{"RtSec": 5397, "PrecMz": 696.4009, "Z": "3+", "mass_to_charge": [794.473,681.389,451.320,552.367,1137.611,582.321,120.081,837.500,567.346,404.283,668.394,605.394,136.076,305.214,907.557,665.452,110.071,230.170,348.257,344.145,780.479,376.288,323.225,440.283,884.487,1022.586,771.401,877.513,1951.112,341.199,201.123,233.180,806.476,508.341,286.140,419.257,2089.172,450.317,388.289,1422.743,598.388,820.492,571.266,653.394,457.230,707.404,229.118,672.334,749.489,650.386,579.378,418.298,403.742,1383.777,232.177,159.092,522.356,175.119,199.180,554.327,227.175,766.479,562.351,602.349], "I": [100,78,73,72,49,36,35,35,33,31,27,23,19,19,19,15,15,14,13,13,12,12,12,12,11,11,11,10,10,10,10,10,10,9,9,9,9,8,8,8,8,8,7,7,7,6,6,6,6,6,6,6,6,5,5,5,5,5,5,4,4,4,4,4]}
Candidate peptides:
- [+304.2071]-NYVLIDDIGDITK[+304.2071], 0.99
Mods: a TMTpro tag on the N-terminus and a TMTpro tag on K13
Elemental formula: C82[13C]14H157N17[15N]4O29
Theoretical neutral mass: 2086.1807 Da
Share of listed intensity explained: 59%
Backbone bonds with an ion: 12 of 12
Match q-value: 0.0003
Protein: Protein piccolo (Pclo, Q9JKS6)
Organism: Rattus norvegicus
Neutral mass: 2086.181 Da
Annotated peaks: 451.320 y1+, 552.367 y2+, 665.452 y3+, 780.479 y4+, 837.500 y5+, 419.257 b1+, 582.321 b2+, 681.389 b3+, 794.473 b4+, 907.557 b5+, 1022.586 b6+, 1137.611 b7+, 1422.743 b10+, 554.327 a2+, 653.394 a3+, 766.479 a4+, 199.180 int. LI-CO, 201.123 int. ID-CO, 227.175 int. LI, 229.118 int. ID, 286.140 int. DIG, 344.145 int. IDD, 457.230 int. LIDD, 136.076 immonium Y, 305.214 tag ion

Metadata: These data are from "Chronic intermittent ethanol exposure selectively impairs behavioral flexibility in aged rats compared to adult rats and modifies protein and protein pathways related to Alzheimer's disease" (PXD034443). The sample was prepared from Rattus norvegicus. Sample conditions: material: hippocampus; time: aged (70 weeks old at start); tmt mix: ethanol gavage and water gavage rats; fraction: 2. The sample was digested using trypsin. Mass spectrometer used: Q Exactive HF.